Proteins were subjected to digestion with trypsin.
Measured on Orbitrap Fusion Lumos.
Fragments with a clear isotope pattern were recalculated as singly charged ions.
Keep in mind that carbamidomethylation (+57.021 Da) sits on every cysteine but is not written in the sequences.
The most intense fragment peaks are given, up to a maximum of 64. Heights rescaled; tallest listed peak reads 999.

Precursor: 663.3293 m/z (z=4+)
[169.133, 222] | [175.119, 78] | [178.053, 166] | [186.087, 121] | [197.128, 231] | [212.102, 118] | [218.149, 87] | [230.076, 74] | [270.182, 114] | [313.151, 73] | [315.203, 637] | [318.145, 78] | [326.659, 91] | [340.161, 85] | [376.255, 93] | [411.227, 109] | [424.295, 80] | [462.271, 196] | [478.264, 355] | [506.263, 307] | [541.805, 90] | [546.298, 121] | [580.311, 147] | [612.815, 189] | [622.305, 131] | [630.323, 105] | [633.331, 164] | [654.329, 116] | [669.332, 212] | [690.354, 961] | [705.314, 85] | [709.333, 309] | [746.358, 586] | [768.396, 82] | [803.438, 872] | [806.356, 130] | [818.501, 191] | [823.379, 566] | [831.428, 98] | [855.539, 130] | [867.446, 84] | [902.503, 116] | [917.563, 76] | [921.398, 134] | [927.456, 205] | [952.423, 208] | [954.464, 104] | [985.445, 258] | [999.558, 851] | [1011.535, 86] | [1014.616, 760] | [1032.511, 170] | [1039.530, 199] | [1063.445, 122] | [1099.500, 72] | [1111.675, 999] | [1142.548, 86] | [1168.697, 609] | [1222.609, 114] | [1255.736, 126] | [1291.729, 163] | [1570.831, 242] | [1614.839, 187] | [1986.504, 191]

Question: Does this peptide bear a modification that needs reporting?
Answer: Nope.

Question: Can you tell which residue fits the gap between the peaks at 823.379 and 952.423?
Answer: The observed gap, 129.044, agrees with the residue mass of glutamate (E), 129.043.

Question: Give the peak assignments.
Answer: 218.15 (y2); 313.15 (b3-NH3); 315.20 (y3); 326.66 (b6-NH3 2+); 340.16 (PNQ internal); 411.23 (PVVD internal); 424.30 (KPVV internal); 462.27 (y4); 622.31 (y5); 669.33 (b6); 709.33 (y6); 768.40 (b7); 806.36 (y7-NH3); 823.38 (y7); 952.42 (y8); 1032.51 (b9); 1063.45 (y9-NH3); 1570.83 (b14)

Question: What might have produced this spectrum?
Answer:
1. NSKPNQVTYKPVVDQENSCFPAK [99%]

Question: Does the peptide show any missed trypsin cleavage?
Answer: No, none.

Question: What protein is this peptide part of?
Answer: N-acetyltransferase ESCO2 (Esco2, Q8CIB9), residues 173 to 195.